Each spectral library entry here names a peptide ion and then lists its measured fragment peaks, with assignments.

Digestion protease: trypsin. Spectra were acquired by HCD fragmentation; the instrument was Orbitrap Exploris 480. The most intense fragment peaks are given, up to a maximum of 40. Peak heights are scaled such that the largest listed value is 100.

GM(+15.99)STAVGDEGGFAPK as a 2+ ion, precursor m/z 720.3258
110.071=18
120.080=15 Imm-F
124.039=65
129.102=76 y1-H2O
130.086=13 y1-NH3
136.075=34
141.065=12 b2-CH4SO
147.112=32 y1
155.080=13
171.076=13
173.128=16
175.118=23
183.148=16
188.037=39
201.122=17
205.063=52 b2
215.139=11
227.101=14
244.164=66 y2
258.144=15
275.171=14
300.154=12
315.202=21 y3
339.202=14
375.125=12
478.267=15
485.307=30
502.223=12
576.311=17 y6
611.848=14
701.359=19
702.364=20
703.348=16
705.355=19 y7
877.400=100 y9
955.526=53
976.468=54 y10
1047.503=37 y11
1148.554=15 y12
1235.580=24 y13
Match probability: 0.99